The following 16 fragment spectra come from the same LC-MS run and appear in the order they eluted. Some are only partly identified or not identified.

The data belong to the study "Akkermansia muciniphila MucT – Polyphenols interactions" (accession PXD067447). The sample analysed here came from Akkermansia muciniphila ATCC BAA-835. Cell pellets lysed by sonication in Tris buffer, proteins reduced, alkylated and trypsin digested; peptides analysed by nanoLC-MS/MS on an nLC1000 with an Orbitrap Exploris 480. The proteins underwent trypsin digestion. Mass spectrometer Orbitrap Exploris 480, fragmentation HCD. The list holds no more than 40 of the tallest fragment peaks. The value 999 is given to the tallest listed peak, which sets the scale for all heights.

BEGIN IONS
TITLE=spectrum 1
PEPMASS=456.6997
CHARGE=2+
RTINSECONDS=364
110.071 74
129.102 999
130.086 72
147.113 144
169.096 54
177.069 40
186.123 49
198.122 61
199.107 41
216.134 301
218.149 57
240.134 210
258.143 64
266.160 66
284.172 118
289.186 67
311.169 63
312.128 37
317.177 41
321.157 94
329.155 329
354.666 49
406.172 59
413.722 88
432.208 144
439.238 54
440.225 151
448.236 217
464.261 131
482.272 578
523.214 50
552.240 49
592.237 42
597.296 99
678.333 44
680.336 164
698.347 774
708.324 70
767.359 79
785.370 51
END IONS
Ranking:
* TCGKSDC(+71.04)K - tentative, 40%
* none of these - tentative, 60%
Observed mass: 911.385 Da
Labelled peaks: 129.102 [y1-H2O]; 130.086 [y1-NH3]; 147.113 [y1]; 177.069 [a2]; 321.157 [y2]; 354.666 [y6^2+]; 406.172 [y7^2+]; 523.214 [y4]; 592.237 [b6]; 708.324 [y6]

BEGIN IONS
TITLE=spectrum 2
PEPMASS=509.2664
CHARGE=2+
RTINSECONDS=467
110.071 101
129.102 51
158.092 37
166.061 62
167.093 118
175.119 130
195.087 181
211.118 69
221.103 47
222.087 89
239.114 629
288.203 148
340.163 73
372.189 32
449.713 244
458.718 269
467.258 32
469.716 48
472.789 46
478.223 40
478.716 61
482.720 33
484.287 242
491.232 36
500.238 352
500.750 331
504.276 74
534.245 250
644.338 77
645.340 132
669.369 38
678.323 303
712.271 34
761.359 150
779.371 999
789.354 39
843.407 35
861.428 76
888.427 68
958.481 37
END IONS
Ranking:
* RVIDQGC(+71.04)R - fairly confident, 90%
Mods: propionamide on C7 | Formula: C40H72N16O13S | Calculated mass: 1016.5185 Da | Species: Akkermansia muciniphila | Observed mass: 1016.518 Da
Labelled peaks: 158.092 [y1-NH3]; 175.119 [y1]; 467.258 [b4-NH3]; 484.287 [b4]; 500.750 [precursor-NH3^2+]; 534.245 [y4]; 669.369 [b6]; 843.407 [b7]; 861.428 [y7]

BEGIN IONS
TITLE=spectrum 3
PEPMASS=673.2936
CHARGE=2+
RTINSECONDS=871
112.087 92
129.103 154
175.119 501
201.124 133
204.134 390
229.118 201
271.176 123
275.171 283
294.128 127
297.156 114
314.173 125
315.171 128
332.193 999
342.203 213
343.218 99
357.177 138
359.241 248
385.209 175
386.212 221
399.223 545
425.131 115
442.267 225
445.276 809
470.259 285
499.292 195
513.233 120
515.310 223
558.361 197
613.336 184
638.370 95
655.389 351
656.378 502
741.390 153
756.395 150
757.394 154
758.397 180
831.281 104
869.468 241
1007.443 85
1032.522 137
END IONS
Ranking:
* C(+71.04)FCYQDSPRR - tentative, 40%
* none of these - tentative, 60%
Observed mass: 1344.573 Da
Labelled peaks: 112.087 [R-NH3 immonium]; 175.119 [y1]; 294.128 [a2]; 425.131 [b3]; 515.310 [y4]; 758.397 [y6]; 831.281 [b6]; 1007.443 [y8-NH3]

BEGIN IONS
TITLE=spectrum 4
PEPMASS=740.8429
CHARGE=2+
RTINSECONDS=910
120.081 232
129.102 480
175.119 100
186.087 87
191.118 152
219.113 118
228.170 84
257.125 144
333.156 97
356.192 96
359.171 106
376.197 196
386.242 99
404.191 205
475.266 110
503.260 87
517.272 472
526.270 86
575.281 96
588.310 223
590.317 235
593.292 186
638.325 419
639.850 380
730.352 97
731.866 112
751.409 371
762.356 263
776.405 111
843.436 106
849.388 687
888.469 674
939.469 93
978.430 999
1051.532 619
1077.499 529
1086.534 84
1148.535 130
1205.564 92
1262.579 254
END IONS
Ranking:
* FAGGAVESC(+71.04)APASSR - fairly confident, 90%
Mods: propionamide on C9 | Formula: C61H97N19O22S | Calculated mass: 1479.6776 Da | Species: Akkermansia muciniphila | Observed mass: 1479.671 Da
Labelled peaks: 120.081 [F immonium]; 175.119 [y1]; 186.087 [internal AGG]; 191.118 [a2]; 219.113 [b2]; 257.125 [internal AGGA]; 333.156 [b4]; 376.197 [a5]; 404.191 [b5]; 475.266 [a6]; 503.260 [b6]; 517.272 [y5]; 588.310 [y6]; 762.356 [y7]; 849.388 [y8]; 978.430 [y9]; 1077.499 [y10]; 1148.535 [y11]; 1205.564 [y12]; 1262.579 [y13]

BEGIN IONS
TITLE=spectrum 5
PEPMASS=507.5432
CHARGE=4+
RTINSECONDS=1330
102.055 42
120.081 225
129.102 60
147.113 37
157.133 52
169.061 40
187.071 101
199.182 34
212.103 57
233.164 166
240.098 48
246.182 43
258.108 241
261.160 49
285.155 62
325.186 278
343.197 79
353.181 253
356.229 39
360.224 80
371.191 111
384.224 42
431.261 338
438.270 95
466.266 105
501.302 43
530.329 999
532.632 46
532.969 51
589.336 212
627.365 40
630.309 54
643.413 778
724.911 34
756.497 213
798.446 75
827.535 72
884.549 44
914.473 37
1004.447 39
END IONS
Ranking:
* FLGLFGIRPSKNNKHAAR via the M+1 peak - tentative, 40%
* none of these - tentative, 60%
Observed mass: 2026.144 Da (M+1 peak)
Labelled peaks: 120.081 [F immonium]; 233.164 [a2]; 261.160 [b2]; 431.261 [b4]; 501.302 [b9^2+]; 532.632 [y14^3+]; 532.969 [y14^3+ isotope]; 589.336 [y16^3+]; 724.911 [y13^2+]; 798.446 [y14^2+]

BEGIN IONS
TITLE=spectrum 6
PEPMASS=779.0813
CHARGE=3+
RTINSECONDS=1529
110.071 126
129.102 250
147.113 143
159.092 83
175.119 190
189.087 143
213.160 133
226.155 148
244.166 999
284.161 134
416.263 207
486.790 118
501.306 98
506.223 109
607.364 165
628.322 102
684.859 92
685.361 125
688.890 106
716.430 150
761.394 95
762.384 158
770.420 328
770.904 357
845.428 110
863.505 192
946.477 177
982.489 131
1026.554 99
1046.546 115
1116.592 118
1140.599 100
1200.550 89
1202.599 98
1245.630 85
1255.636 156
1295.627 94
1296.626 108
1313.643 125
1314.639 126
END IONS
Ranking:
* VRQHTDKVDC(+71.04)LLHSVAFAPK - doubtful, 30%
* none of these - leaning, 70%
Observed mass: 2334.222 Da
Labelled peaks: 110.071 [H immonium]; 129.102 [y1-H2O]; 147.113 [y1]; 226.155 [y2-H2O]; 244.166 [y2]; 1046.546 [b18^2+]

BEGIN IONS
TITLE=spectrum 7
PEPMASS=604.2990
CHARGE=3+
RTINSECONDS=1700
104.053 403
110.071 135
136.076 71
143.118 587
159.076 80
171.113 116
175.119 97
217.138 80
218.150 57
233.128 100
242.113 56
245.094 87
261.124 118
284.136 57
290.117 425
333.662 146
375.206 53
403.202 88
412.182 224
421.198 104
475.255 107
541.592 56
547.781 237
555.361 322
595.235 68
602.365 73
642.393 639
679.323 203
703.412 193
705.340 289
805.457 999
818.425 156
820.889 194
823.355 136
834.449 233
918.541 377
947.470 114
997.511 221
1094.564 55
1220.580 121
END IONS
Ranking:
* GLPWHC(+71.04)VELTEEQAK - leaning, 75%
* none of these - doubtful, 25%
Observed mass: 1809.875 Da
Labelled peaks: 110.071 [H immonium]; 143.118 [a2]; 171.113 [b2]; 218.150 [y2]; 421.198 [internal PWH]; 475.255 [y4]; 679.323 [y11^2+]; 705.340 [y6]; 818.425 [y7]; 820.889 [y13^2+]; 823.355 [internal PWHC(+71.04)VE]; 947.470 [y8]; 1220.580 [y10]

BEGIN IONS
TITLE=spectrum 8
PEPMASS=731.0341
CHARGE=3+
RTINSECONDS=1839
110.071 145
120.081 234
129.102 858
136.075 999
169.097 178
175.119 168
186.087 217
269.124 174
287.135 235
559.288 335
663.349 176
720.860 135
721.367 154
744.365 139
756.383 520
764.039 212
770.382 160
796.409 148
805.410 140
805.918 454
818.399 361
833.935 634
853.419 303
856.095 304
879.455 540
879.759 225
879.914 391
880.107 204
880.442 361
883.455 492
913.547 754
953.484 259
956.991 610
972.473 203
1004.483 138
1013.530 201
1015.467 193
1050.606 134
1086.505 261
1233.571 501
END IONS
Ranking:
* ANTFFVADTC(+71.04)HPQTISVIR - leaning, 75%
* none of these - doubtful, 25%
Observed mass: 2190.080 Da
Labelled peaks: 110.071 [H immonium]; 120.081 [F immonium]; 175.119 [y1]; 186.087 [b2]; 269.124 [b3-H2O]; 287.135 [b3]; 663.349 [y11^2+]; 720.860 [y12^2+]; 721.367 [y12^2+ isotope]; 756.383 [y13^2+]; 805.918 [y14^2+]; 879.455 [y15^2+]; 913.547 [y8]; 1050.606 [y9]

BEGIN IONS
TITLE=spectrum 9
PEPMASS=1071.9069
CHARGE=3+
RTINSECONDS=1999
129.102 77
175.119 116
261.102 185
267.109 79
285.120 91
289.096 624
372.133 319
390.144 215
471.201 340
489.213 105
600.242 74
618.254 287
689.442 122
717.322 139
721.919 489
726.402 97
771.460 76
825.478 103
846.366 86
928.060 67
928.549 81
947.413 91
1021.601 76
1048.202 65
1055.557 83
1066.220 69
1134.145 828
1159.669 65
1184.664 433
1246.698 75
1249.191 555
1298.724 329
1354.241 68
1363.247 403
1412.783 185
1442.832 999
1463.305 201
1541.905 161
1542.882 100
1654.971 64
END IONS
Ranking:
* NC(+71.04)TVEVETPESVSLLVPVSGGIKDSVTVKR - leaning, 75%
* none of these - doubtful, 25%
Observed mass: 3212.699 Da
Labelled peaks: 175.119 [y1]; 261.102 [a2]; 289.096 [b2]; 372.133 [b3-H2O]; 390.144 [b3]; 471.201 [b4-H2O]; 489.213 [b4]; 600.242 [b5-H2O]; 618.254 [b5]; 717.322 [b6]; 721.919 [y14^2+]; 771.460 [y15^2+]; 846.366 [b7]; 928.060 [y18^2+]; 947.413 [b8]; 1066.220 [precursor-NH3^3+]; 1134.145 [y22^2+]; 1159.669 [y11]; 1184.664 [y23^2+]; 1246.698 [y12]; 1249.191 [y24^2+]; 1298.724 [y25^2+]; 1354.241 [y26-H2O^2+]; 1363.247 [y26^2+]; 1412.783 [y27^2+]; 1442.832 [y14]; 1463.305 [y28^2+]; 1541.905 [y15]; 1654.971 [y16]

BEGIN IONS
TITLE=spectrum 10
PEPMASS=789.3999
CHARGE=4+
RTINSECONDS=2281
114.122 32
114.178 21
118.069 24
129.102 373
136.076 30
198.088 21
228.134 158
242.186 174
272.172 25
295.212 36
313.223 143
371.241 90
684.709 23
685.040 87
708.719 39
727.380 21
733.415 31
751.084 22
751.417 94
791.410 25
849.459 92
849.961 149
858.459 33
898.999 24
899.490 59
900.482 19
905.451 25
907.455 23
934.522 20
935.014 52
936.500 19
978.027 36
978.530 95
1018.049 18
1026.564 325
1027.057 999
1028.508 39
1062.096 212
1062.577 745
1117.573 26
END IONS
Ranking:
* QYLQFFYGDYLSYPERIQFKHPSVK via the M+1 peak - tentative, 45%
* QYLQ(+0.98)FFYGDYLSYPERIQFKHPSVK - doubtful, 10%
* none of these - tentative, 45%
A deamidated peptide is hard to tell from a heavier isotope of the unmodified one.
Observed mass: 3153.570 Da (M+1 peak)
Labelled peaks (first sequence): 129.102 [y1-H2O]; 136.076 [Y immonium]; 733.415 [y12^2+]; 849.459 [y14-H2O^2+]; 849.961 [y14-NH3^2+]; 858.459 [y14^2+]

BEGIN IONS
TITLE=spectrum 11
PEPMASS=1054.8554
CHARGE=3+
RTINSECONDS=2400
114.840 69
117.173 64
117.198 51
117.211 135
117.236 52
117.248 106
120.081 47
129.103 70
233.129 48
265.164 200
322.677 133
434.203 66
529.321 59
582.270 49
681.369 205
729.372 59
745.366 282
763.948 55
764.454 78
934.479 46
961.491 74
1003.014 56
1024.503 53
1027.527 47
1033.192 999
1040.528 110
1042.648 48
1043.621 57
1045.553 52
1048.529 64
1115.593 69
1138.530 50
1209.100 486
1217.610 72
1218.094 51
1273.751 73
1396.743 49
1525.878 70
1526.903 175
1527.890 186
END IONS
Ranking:
* GRVGLM(+15.99)DPWESPYYIILNANPDDRTPR via the M+1 peak - tentative, 60%
* none of these - tentative, 40%
Observed mass: 3161.544 Da (M+1 peak)
Labelled peaks: 265.164 [y4^2+]; 322.677 [y5^2+]; 529.321 [y4]; 681.369 [b7-CH4SO]; 745.366 [b7]; 1003.014 [y17^2+]; 1033.192 [precursor-CH4SO^3+]; 1138.530 [y10-NH3]; 1209.100 [y20^2+]

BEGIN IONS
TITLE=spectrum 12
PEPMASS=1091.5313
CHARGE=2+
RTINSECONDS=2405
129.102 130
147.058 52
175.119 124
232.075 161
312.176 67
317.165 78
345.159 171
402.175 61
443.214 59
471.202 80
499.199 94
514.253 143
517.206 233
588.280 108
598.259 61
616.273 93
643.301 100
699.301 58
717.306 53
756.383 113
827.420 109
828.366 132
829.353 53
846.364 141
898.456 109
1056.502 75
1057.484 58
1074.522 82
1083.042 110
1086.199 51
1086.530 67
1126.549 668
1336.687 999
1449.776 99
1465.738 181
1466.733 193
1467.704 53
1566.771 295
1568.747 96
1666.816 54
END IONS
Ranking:
* C(+71.04)GIGDVTEPLPMAAIEAMHR - leaning, 75%
* none of these - doubtful, 25%
Observed mass: 2181.048 Da
Labelled peaks: 147.058 [a1]; 175.119 [y1]; 232.075 [b2]; 312.176 [y2]; 317.165 [a3]; 345.159 [b3]; 402.175 [b4]; 443.214 [y3]; 499.199 [b5-H2O]; 514.253 [y4]; 517.206 [b5]; 588.280 [a6]; 598.259 [b6-H2O]; 616.273 [b6]; 643.301 [y5]; 756.383 [y6]; 827.420 [y7]; 828.366 [b8-H2O]; 846.364 [b8]; 898.456 [y8]; 1056.502 [b10]; 1126.549 [y10]; 1336.687 [y12]; 1465.738 [y13]; 1466.733 [y13 isotope]; 1566.771 [y14]

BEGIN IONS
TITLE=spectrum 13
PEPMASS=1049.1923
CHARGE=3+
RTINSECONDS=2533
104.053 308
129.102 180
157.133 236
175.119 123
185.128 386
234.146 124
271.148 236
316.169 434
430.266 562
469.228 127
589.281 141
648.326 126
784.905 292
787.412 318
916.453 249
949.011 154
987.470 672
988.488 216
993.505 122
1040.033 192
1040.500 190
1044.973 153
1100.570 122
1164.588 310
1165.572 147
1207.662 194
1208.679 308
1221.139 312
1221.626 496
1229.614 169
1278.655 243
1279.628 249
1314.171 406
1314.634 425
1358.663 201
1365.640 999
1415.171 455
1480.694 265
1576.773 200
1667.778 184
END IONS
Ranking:
* LAMVCADLNVERGGFPIEEIAEGTYKYR via the M+1 peak - confident, 99%
Mods: none | Formula: C139H218N36O43S2 | Calculated mass: 3143.5420 Da | Species: Akkermansia muciniphila | Observed mass: 3144.555 Da (M+1 peak)
Labelled peaks: 104.053 [M immonium]; 157.133 [a2]; 175.119 [y1]; 185.128 [b2]; 316.169 [b3]; 469.228 [internal PIEE]; 589.281 [b6]; 784.905 [y13^2+]; 787.412 [y6]; 916.453 [y7]; 987.470 [y8]; 993.505 [y17^2+]; 1100.570 [y9]; 1164.588 [y20^2+]; 1221.139 [y21^2+]; 1229.614 [y10]; 1278.655 [y22^2+]; 1314.171 [y23^2+]; 1358.663 [y11]; 1365.640 [y24^2+]; 1415.171 [y25^2+]; 1480.694 [y26^2+]; 1576.773 [b15]

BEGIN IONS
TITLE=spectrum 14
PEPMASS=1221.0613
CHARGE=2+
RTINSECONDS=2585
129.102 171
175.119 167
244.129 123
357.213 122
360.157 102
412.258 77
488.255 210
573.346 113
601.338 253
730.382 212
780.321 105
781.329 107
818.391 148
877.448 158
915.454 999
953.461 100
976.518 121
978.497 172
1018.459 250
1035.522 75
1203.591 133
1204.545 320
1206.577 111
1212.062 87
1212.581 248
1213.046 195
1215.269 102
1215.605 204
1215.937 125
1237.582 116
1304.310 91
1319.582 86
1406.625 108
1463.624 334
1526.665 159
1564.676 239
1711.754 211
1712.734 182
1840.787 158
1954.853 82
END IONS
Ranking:
* KDLMIEFTGSDWCPPC(+71.04)MQLR - leaning, 65%
* none of these - doubtful, 35%
Observed mass: 2440.108 Da
Labelled peaks: 175.119 [y1]; 244.129 [b2]; 357.213 [b3]; 360.157 [internal DLM]; 488.255 [b4]; 573.346 [a5]; 601.338 [b5]; 730.382 [b6]; 818.391 [y6]; 877.448 [b7]; 915.454 [y7]; 978.497 [b8]; 1018.459 [y8]; 1035.522 [b9]; 1204.545 [y9]; 1212.062 [precursor-H2O^2+]; 1237.582 [b11]; 1319.582 [y10]; 1463.624 [y12]; 1526.665 [b13]; 1564.676 [y13]; 1711.754 [y14]; 1840.787 [y15]

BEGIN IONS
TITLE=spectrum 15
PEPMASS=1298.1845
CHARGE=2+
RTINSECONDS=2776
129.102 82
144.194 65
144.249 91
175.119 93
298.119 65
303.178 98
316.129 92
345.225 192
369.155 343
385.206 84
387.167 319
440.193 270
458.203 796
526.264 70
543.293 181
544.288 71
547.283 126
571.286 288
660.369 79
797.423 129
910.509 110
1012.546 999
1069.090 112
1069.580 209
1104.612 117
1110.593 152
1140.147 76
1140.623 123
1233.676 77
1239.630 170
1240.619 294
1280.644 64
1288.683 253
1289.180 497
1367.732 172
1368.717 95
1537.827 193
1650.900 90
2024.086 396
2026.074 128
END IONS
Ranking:
* EWAAIPEFLGLKEAELHISDAVR via the M+1 peak - confident, 99%
Mods: none | Formula: C119H184N30O35 | Calculated mass: 2593.3540 Da | Species: Akkermansia muciniphila | Observed mass: 2594.354 Da (M+1 peak)
Labelled peaks: 175.119 [y1]; 298.119 [b2-H2O]; 316.129 [b2]; 345.225 [y3]; 369.155 [b3-H2O]; 387.167 [b3]; 440.193 [b4-H2O]; 458.203 [b4]; 543.293 [a5]; 547.283 [y5]; 571.286 [b5]; 660.369 [y6]; 797.423 [y7]; 910.509 [y8]; 1012.546 [y18^2+]; 1069.090 [y19^2+]; 1104.612 [y20^2+]; 1110.593 [y10]; 1239.630 [y11]; 1288.683 [precursor-H2O^2+]; 1289.180 [precursor-NH3^2+]; 1367.732 [y12]; 1537.827 [y14]; 1650.900 [y15]; 2024.086 [y18]

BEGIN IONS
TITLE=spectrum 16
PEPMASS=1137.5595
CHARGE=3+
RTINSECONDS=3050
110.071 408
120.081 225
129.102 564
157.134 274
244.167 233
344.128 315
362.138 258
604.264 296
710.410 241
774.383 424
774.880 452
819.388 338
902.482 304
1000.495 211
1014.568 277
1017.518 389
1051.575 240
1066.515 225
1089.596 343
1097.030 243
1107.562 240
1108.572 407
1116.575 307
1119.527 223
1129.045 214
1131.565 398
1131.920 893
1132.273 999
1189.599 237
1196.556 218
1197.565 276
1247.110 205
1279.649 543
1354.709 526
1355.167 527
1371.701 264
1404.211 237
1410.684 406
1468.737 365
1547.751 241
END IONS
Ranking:
* ETMIEVSKDYPDVELLHMYVDNAAMQLVR via the M+1 peak - fairly confident, 90%
Mods: none | Formula: C149H237N37O48S3 | Calculated mass: 3408.6404 Da | Species: Akkermansia muciniphila | Observed mass: 3409.657 Da (M+1 peak)
Labelled peaks: 110.071 [H immonium]; 344.128 [b3-H2O]; 362.138 [b3]; 604.264 [b5]; 774.383 [y13^2+]; 774.880 [y13^2+ isotope]; 902.482 [y8]; 1000.495 [b17^2+]; 1017.518 [y9]; 1107.562 [y19^2+]; 1116.575 [y10]; 1131.565 [precursor-NH3^3+]; 1196.556 [b10]; 1197.565 [b10 isotope]; 1279.649 [y11]; 1410.684 [y12]; 1547.751 [y13]